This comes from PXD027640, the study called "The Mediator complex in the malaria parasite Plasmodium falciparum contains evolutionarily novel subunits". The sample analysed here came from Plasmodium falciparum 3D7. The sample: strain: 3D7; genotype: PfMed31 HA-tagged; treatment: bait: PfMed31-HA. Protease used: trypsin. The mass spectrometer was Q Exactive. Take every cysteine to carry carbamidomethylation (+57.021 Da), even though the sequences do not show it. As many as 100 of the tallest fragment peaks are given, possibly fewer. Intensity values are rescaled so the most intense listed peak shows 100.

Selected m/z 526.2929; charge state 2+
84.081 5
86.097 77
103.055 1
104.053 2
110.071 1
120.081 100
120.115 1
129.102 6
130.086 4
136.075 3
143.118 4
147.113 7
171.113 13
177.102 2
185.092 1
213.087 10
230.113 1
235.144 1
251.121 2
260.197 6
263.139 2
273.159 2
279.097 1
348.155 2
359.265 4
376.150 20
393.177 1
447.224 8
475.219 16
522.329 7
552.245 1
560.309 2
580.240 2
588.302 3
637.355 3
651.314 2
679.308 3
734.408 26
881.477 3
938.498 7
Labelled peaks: 84.08 immonium K-NH3, 86.10 immonium L/I, 120.08 immonium F, 129.10 y1-H2O, 130.09 y1-NH3, 136.08 immonium Y, 143.12 a2, 147.11 y1, 171.11 b2, 185.09 internal PD-CO, 213.09 internal PD, 235.14 internal YV-CO, 260.20 y2, 263.14 internal YV, 279.10 internal DY, 359.27 y3, 376.15 internal PDY, 475.22 internal PDYV, 522.33 y4, 588.30 internal PDYVI, 637.36 y5, 734.41 y6, 881.48 y7, 938.50 y8
Call: IGFPDYVIK
Confidence: 99%
Error: -3.5 ppm | Share of listed intensity explained: 91% | Backbone bonds with an ion: 8 of 8 | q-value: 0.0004 | Source protein: RNA helicase (PF3D7_1445900, Q8IL13) | Organism: Plasmodium falciparum | Observed mass: 1050.571 Da | Stretches of unproven order: none